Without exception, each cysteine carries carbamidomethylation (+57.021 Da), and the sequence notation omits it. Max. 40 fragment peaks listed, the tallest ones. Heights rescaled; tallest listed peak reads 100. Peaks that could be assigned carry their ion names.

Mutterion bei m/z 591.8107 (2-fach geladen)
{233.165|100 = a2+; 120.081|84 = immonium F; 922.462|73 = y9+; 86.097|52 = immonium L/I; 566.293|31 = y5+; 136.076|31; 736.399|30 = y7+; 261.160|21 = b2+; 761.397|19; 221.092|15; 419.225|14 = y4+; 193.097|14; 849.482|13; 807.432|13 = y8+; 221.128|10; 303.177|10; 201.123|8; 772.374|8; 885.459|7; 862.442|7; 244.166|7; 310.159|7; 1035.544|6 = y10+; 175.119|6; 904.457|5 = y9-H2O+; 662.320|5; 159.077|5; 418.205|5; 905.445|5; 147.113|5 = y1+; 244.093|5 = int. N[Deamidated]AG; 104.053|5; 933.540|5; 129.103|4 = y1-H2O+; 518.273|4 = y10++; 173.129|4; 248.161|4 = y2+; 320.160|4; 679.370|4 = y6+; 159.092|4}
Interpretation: FLN[Deamidated]AGIFGNTK (secure)
Modifications: deamidation on N3 | Elemental formula: C55H83N13O16 | Monoisotopic mass: 1181.6081 Da | Precursor error: -1.0 ppm | Share of listed intensity explained: 69% | Precursor neutral mass: 1181.607 Da | Order not shown by the fragments: G8-N9

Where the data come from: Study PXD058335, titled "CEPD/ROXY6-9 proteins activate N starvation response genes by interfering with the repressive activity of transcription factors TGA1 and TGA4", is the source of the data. The sample comes from Arabidopsis thaliana. Recorded for this sample: strain: Col-0; material: root; treatment: biotin 150 µM, 1 h; extract: streptavidin pull-down of biotinylated proteins. Proteolysis: trypsin. Acquired on Q Exactive HF. Fragment m/z values are singly charged equivalents where a charge could be assigned, and as recorded otherwise.